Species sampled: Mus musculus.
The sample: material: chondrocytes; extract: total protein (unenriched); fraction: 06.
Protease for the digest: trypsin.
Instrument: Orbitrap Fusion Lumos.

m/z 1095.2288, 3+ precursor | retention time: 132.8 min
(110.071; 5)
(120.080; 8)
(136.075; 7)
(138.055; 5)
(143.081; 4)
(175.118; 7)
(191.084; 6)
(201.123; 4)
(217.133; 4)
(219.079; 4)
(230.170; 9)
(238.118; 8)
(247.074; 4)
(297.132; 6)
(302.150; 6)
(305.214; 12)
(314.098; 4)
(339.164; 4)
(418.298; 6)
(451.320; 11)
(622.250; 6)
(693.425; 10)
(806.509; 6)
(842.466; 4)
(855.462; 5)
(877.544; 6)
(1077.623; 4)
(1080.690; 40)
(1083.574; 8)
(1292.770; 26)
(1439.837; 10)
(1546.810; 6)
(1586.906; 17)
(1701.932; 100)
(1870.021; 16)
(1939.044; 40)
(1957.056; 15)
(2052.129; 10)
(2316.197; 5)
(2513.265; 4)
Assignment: (tmtpro)-TELK(tmtpro)PDFFDPASIMDESVLGVSMF (high, 90%)
Modified residues: a TMTpro tag on the N-terminus and a TMTpro tag on K4
Chemical formula: C137[13C]14H233N27[15N]4O45S2
Monoisotopic mass: 3282.6689 Da
Precursor error: -1.3 ppm
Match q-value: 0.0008
Protein's organism: Mus musculus
Neutral mass: 3282.665 Da
Fragment assignments: 1701.932 b(9); 1080.690 b(4); 1939.044 b(12)-18; 1292.770 b(6); 1586.906 b(8); 1870.021 b(11); 1957.056 b(12); 305.214 whole tag; 2052.129 b(13)-18; 1439.837 b(7); 120.080 Imm-F; 191.084 SM-28 internal; 622.250 PDFFD internal; 2316.197 b(15); 201.123 SI internal; 842.466 b(9)-18^2; 247.074 MD internal; 219.079 SM internal